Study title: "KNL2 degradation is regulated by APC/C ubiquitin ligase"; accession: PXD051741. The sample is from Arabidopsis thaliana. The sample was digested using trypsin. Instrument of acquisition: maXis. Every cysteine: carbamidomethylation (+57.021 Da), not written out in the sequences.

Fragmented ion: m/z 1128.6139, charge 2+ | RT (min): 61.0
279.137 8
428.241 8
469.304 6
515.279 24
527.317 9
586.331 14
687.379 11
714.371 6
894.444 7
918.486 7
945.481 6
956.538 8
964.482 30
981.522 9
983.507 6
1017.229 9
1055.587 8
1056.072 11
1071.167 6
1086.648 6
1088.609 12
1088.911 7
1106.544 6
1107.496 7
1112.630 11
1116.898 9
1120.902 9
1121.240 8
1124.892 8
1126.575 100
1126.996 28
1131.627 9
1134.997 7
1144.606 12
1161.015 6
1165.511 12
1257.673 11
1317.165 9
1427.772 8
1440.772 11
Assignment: VQSLVSQSGILSLQEDGNLLR
Confidence in the match: 90%
Modified residues: none | Elemental formula: C96H166N28O34 | Bonds covered: 5 of 20 | Precursor neutral mass: 2255.213 Da | Residues whose order the peaks leave open: V1-V5, S6-S8, G9-I10, S12-E15, D16-R21
Assigned peaks:
  527.317 b5
  687.379 y6
  981.522 b10-18
  1112.630 b11
  1126.575 y10-18
  1144.606 y10
  1257.673 y11
  1427.772 y13